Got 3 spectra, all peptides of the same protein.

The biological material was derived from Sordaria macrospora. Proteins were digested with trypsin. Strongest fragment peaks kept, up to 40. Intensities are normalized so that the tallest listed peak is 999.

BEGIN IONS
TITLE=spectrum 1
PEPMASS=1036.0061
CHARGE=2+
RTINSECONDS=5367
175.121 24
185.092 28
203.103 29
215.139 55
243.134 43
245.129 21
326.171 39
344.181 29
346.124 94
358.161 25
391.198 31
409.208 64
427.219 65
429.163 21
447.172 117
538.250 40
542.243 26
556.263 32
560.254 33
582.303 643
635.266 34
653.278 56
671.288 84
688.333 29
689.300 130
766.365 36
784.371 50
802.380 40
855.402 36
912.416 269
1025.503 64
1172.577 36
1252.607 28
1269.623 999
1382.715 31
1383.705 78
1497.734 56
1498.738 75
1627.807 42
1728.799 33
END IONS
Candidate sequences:
1) ELTTEDIPFIGGTDPYFR, 0.99
Annotation: y1 (175.12); internal-TT-H2O (185.09); internal-TT (203.10); a2 (215.14); b2 (243.13); internal-PF (245.13); b3-H2O (326.17); b3 (344.18); internal-TED (346.12); internal-EDI (358.16); b4-H2O (427.22); internal-TTED (447.17); b5-H2O (556.26); y4 (582.30); b6-H2O (671.29); b6 (689.30); b7-H2O (784.37); b7 (802.38); y7 (855.40); y8 (912.42); y9 (1025.50); y10 (1172.58); y11-NH3 (1252.61); y11 (1269.62); y12 (1382.72); y13 (1497.73); y13 isotope (1498.74)

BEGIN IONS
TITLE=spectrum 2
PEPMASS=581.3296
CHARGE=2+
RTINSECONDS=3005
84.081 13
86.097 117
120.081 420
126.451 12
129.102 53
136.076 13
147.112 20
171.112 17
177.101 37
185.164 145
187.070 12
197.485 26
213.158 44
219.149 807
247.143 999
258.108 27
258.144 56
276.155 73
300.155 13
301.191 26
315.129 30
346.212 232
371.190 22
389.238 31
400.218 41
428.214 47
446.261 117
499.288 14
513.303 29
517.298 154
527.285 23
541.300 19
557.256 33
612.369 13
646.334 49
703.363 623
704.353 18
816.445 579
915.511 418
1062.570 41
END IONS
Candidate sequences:
1) VFVIGEAGIEK, 0.99
Annotation: immonium K-NH3 (84.08); immonium L/I (86.10); immonium F (120.08); y1-H2O (129.10); y1 (147.11); internal-IG (171.11); internal-VI-CO (185.16); internal-GE (187.07); internal-VI (213.16); a2 (219.15); b2 (247.14); internal-GEA (258.11); y2-H2O (258.14); y2 (276.16); internal-IGE (300.16); internal-GEAG (315.13); b3 (346.21); internal-IGEA (371.19); y3 (389.24); y8-NH3²⁺ (400.22); y4 (446.26); y5-H2O (499.29); y5 (517.30); y6 (646.33); y7 (703.36); y8 (816.45); y9 (915.51); y10 (1062.57)

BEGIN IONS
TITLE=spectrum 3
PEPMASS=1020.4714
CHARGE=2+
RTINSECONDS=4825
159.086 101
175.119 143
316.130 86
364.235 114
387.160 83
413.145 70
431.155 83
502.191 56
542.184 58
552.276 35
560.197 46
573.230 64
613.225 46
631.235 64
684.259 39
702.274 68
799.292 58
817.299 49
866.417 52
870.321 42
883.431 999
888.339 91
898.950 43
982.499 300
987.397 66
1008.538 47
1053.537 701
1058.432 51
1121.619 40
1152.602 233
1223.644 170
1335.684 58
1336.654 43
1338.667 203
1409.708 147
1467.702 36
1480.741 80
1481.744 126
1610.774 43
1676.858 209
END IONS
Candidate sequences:
1) EDWEAADAVAVPSFYVDR, 0.99
Annotation: y1 (175.12); internal-WE (316.13); b3-H2O (413.15); b3 (431.16); internal-DWEA (502.19); b4-H2O (542.18); y4 (552.28); b4 (560.20); b5-H2O (613.23); b5 (631.24); b6-H2O (684.26); b6 (702.27); b7-H2O (799.29); b7 (817.30); b8-H2O (870.32); y7 (883.43); b8 (888.34); y8 (982.50); b9 (987.40); y9 (1053.54); b10 (1058.43); y10 (1152.60); y11 (1223.64); y12 (1338.67); y13 (1409.71); y14 (1480.74); y14 isotope (1481.74)

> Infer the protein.
4-nitrophenylphosphatase (SMACR_08108, A0A8S8Z9H0).

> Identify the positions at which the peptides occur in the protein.
VFVIGEAGIEK (110-120), ELTTEDIPFIGGTDPYFR (121-138), EDWEAADAVAVPSFYVDR (280-297).

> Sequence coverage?
In residues: 47 of 306, or 15%.